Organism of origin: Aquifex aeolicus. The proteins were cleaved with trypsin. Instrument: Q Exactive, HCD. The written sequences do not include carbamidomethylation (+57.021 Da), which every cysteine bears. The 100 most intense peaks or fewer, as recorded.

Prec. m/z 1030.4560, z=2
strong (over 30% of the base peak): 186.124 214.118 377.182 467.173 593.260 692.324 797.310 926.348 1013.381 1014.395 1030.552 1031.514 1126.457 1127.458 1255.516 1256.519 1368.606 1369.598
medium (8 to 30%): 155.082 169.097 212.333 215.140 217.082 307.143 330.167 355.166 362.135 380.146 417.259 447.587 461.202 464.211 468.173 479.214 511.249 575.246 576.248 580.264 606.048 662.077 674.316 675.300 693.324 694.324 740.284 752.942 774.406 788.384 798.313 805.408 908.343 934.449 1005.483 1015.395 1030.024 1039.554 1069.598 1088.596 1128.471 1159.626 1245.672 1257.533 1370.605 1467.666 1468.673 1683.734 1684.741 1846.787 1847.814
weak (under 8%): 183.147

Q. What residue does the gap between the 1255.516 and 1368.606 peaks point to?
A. Gap of 113.090 observed, consistent with residue mass 113.084 for leucine or isoleucine (L/I).

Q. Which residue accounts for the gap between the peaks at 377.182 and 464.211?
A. The spacing of 87.029 matches serine (S), whose residue mass is 87.032.

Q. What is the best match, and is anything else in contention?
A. NVYSEVLELSEGCICCK (99%)

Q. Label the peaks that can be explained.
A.
307.14	y2
467.17	y3
580.26	y4
740.28	y5
797.31	y6
926.35	y7
1013.38	y8
1126.46	y9
1255.52	y10
1368.61	y11
1467.67	y12
1683.73	y14
1846.79	y15
214.12	b2
377.18	b3
464.21	b4
593.26	b5
692.32	b6
805.41	b7
934.45	b8
908.34	y7-H2O
575.25	b5-H2O
674.32	b6-H2O
675.30	b6-NH3
788.38	b7-NH3
186.12	a2
217.08	int(SE)
330.17	int(ELS)
362.14	int(YSE-H2O)
380.15	int(YSE)
479.21	int(VYSE)
468.17	y3 isotope
576.25	b5-H2O isotope
693.32	b6 isotope
798.31	y6 isotope
1127.46	y9 isotope
1128.47	y9 2nd isotope
1256.52	y10 isotope
1257.53	y10 2nd isotope
1369.60	y11 isotope
1370.61	y11 2nd isotope
1468.67	y12 isotope
1684.74	y14 isotope

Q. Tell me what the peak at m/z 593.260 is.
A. Peak m/z 593.260 -> b5: the first 5 residues (NVYSE), charge 1+.

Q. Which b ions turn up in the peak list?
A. b2, b3, b4, b5, b6, b7 and b8.

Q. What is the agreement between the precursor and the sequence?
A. Referenced to the computed m/z of 1030.4603, the error is -4.2 ppm.